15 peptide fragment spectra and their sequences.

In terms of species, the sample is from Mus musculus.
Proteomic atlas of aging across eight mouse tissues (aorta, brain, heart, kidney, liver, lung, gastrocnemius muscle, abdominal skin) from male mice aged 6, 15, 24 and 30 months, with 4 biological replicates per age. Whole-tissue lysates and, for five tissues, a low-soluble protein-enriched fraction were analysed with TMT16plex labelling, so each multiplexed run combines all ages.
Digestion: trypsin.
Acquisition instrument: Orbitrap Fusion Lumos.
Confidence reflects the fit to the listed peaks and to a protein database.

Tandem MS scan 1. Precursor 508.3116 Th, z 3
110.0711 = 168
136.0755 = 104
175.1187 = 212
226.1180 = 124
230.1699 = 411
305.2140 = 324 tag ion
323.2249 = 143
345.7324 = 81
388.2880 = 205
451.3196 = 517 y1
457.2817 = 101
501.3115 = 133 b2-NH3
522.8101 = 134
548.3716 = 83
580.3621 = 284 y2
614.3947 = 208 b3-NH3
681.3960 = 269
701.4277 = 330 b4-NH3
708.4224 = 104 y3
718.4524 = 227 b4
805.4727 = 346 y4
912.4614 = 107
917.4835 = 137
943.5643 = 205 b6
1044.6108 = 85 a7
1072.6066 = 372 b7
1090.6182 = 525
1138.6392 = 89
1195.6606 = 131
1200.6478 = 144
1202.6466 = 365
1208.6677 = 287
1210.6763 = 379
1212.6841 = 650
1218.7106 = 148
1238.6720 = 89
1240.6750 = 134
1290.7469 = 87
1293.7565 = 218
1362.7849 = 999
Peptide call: (+304.21)-RGLSPQEK(+304.21)
Estimated confidence: 99%

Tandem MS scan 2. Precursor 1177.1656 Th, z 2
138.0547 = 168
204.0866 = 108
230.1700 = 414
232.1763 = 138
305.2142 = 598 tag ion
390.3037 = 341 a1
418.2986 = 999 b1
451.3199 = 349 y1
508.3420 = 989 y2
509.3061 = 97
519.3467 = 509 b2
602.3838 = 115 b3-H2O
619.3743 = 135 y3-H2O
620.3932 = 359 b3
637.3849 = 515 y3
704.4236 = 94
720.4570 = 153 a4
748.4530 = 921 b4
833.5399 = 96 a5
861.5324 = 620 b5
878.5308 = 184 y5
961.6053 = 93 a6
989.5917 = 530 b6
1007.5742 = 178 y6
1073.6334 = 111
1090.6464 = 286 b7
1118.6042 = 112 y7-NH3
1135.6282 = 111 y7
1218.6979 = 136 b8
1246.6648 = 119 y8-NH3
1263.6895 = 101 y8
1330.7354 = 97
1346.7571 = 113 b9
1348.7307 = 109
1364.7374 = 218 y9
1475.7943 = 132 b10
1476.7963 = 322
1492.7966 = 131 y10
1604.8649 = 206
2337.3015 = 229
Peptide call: (+304.21)-LTTQLQTQQEQLEGK(+304.21)
Estimated confidence: 99%

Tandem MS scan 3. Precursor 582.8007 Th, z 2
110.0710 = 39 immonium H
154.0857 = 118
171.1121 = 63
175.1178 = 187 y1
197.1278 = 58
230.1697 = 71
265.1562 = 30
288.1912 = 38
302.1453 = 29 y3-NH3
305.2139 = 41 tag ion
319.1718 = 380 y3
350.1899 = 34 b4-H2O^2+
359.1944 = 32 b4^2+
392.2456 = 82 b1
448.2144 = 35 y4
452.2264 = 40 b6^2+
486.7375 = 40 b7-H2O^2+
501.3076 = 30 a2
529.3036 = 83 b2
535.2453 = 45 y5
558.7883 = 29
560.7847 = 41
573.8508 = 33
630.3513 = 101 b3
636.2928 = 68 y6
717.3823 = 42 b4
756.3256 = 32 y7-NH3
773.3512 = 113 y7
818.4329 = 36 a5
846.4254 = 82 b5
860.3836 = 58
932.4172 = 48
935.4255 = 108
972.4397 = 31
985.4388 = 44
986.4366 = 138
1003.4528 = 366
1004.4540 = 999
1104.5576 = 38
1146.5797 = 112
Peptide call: (+304.21)-SHTSEGSR
Estimated confidence: 99%

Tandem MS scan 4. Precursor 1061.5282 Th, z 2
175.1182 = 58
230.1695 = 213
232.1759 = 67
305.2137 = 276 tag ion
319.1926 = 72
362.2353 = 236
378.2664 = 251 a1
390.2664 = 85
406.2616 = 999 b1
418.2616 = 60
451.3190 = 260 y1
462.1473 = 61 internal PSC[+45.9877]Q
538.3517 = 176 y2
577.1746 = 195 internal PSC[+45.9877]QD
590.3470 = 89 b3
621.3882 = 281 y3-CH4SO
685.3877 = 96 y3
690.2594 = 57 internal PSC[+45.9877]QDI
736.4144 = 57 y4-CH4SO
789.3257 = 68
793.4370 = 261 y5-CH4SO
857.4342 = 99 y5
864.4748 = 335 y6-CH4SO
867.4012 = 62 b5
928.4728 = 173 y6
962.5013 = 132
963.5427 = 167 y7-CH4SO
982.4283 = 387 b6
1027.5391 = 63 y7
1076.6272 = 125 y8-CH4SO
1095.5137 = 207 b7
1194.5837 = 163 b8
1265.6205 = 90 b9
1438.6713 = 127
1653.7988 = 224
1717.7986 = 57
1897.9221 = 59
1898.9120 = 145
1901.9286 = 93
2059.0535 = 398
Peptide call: [+304.2071]-TPSC[+45.9877]QDIVAGDM[+15.9949]SK[+304.2071]
Estimated confidence: 90%

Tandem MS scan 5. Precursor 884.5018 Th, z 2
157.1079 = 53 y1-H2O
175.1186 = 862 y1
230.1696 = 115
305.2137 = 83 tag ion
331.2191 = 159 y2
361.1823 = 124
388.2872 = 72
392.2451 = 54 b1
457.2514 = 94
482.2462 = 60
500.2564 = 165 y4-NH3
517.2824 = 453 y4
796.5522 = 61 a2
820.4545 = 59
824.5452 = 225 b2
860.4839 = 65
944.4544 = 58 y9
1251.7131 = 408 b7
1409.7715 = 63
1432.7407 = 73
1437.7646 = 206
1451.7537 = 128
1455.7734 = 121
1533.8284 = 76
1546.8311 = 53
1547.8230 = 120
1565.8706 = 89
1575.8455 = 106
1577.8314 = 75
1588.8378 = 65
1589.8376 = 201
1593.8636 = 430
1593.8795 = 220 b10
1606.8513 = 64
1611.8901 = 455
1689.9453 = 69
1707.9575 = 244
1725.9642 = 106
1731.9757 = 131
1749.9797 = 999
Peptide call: (+304.21)-SK(+304.21)PAGSDGERR
Estimated confidence: 99%

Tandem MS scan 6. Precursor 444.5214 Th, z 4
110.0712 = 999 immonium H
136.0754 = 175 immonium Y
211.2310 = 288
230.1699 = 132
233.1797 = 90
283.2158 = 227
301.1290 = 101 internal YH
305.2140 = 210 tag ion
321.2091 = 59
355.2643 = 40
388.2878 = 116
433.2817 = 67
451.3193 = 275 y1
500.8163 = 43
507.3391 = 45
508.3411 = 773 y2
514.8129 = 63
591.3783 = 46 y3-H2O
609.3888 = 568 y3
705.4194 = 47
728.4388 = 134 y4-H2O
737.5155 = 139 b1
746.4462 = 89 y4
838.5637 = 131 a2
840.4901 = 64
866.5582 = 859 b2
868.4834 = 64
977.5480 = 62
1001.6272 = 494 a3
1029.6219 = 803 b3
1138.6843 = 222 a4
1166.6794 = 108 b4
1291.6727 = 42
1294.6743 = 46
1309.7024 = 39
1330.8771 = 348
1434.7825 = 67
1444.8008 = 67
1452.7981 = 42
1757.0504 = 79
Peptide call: (+304.21)-K(+304.21)EYHTGK(+304.21)
Estimated confidence: 99%

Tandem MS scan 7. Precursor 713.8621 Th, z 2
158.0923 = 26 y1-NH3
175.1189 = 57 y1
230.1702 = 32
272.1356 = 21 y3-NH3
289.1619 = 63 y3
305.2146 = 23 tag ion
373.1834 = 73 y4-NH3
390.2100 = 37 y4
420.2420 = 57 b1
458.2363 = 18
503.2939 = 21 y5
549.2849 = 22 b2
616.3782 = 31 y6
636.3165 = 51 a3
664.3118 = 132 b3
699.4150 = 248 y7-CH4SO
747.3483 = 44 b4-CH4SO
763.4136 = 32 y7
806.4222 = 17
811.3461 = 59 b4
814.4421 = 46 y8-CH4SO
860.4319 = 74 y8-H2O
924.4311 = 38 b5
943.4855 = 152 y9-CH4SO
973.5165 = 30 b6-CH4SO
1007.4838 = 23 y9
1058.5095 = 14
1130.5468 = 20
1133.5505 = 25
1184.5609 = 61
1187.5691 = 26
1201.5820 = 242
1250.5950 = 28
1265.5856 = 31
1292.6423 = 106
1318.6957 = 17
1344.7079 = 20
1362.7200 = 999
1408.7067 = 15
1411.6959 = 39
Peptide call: (+304.21)-DEDM(+15.99)LITGGR
Estimated confidence: 99%

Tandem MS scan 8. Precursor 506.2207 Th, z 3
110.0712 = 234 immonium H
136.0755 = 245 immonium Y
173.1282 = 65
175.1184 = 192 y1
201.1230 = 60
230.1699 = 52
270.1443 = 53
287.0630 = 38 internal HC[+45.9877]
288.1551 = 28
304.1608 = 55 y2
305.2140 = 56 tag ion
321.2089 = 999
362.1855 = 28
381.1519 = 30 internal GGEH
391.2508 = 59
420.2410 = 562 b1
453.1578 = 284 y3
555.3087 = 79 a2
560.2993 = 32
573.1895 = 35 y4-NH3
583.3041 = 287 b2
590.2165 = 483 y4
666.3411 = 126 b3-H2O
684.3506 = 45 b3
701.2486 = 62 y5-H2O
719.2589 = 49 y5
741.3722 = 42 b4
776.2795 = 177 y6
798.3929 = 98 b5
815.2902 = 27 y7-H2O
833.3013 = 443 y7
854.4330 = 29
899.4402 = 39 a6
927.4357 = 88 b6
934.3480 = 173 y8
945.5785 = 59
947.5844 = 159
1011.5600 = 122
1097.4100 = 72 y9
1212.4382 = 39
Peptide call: [+304.2071]-DYTGGEHC[+45.9877]ER
Estimated confidence: 90%

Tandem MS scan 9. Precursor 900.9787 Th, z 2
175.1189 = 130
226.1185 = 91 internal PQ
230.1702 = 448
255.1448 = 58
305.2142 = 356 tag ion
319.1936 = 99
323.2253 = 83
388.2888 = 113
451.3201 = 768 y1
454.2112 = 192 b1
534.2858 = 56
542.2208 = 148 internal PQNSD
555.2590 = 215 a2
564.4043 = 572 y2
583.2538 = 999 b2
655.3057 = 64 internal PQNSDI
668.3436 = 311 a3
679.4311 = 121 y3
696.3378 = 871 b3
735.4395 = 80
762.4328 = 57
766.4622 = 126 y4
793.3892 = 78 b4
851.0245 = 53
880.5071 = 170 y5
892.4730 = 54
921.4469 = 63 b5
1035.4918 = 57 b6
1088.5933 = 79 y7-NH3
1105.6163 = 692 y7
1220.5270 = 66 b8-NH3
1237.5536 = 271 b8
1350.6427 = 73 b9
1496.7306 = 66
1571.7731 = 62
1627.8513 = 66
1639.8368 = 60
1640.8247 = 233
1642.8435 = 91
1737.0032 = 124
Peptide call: [+304.2071]-C[+45.9877]ELPQNSDIK[+304.2071]
Estimated confidence: 90%

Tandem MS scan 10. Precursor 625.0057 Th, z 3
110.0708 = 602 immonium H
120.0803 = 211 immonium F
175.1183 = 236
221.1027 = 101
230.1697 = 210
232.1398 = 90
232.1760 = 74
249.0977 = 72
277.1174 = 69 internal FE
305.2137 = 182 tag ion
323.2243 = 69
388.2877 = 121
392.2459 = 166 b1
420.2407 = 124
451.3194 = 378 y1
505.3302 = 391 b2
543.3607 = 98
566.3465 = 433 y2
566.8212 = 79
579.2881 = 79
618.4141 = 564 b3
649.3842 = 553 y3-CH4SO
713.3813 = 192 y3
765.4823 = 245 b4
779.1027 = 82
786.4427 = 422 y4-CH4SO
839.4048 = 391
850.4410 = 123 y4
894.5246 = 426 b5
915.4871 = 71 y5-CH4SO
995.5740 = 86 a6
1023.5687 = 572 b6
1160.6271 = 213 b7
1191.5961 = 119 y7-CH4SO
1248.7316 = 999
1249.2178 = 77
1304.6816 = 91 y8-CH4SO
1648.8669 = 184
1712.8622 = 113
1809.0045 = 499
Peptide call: (+304.21)-SIIFEEHM(+15.99)DK(+304.21)
Estimated confidence: 99%

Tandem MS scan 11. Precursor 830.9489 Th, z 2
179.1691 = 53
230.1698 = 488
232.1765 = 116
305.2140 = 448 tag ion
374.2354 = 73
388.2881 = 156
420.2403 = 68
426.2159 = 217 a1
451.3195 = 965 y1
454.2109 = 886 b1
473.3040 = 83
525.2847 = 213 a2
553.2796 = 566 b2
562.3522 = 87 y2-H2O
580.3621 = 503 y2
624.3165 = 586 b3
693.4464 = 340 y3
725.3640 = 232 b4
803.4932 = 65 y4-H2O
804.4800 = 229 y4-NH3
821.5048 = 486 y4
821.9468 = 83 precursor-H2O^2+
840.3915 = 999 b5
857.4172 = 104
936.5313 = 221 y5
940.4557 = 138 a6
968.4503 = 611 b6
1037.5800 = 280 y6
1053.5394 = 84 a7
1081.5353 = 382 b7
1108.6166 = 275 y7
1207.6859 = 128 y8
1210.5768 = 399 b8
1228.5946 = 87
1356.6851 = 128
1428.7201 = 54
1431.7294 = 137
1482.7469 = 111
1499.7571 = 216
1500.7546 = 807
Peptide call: [+304.2071]-C[+45.9877]VATDQLEK[+304.2071]
Estimated confidence: 90%

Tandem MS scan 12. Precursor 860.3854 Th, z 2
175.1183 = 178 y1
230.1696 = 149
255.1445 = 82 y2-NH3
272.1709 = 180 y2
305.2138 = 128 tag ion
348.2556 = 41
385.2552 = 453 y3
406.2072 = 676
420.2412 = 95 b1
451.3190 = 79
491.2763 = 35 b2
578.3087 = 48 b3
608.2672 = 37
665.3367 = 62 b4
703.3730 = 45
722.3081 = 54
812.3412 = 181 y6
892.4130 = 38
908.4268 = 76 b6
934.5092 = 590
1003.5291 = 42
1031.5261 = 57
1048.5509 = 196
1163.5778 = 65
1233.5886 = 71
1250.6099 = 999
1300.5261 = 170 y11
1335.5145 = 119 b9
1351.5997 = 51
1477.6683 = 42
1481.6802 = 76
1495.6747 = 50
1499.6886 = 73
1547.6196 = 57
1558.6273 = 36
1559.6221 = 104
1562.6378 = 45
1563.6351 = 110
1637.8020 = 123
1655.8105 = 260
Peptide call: [+304.2071]-DASSQDC[+45.9877]YDIPR
Estimated confidence: 90%

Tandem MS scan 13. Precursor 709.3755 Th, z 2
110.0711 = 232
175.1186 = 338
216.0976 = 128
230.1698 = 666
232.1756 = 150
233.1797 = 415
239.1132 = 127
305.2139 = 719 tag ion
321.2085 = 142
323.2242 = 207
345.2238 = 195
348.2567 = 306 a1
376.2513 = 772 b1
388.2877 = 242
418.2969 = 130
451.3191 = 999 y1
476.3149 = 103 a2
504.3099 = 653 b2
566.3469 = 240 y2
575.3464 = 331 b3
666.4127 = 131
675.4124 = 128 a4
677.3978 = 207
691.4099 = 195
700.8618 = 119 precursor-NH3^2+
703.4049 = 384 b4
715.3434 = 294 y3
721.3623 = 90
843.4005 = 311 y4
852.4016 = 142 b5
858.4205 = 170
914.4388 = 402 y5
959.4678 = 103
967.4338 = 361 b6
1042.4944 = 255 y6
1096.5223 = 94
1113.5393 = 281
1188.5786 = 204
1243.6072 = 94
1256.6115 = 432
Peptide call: [+304.2071]-AQAQC[+45.9877]DK[+304.2071]
Estimated confidence: 90%

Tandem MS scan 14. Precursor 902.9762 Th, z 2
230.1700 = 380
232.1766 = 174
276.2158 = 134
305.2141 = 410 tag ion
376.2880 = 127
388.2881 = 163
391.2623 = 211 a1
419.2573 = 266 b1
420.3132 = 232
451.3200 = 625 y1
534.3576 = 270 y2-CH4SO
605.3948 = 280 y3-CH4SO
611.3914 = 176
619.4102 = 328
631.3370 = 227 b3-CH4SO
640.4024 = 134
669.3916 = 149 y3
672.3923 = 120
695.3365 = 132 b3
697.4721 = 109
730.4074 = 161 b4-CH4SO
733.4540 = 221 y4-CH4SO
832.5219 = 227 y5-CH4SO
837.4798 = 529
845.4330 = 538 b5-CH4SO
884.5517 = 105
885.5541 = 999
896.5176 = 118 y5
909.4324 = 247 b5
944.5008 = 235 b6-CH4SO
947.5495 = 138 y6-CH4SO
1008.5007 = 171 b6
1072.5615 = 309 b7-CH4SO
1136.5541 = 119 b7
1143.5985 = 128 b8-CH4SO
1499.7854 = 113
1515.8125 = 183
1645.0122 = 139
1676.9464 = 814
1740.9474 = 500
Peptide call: (+304.21)-NM(+15.99)EVDVQAM(+15.99)K(+304.21)
Estimated confidence: 99%

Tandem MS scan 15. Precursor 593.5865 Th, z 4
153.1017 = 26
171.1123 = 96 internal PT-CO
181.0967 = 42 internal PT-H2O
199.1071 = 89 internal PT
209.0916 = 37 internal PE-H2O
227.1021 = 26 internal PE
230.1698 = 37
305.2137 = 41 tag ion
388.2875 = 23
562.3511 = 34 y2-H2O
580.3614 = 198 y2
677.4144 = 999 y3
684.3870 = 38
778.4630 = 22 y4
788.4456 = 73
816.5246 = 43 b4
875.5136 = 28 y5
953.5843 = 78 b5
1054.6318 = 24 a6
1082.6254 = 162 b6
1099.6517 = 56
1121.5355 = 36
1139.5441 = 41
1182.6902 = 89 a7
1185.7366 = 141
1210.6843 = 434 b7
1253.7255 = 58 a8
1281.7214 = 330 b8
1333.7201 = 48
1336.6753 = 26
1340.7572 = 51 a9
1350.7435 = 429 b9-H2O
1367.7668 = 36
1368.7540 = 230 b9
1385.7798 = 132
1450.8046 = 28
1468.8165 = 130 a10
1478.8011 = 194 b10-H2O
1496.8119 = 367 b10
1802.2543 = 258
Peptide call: (+304.21)-LRLEHEQASQPTPEK(+304.21)
Estimated confidence: 99%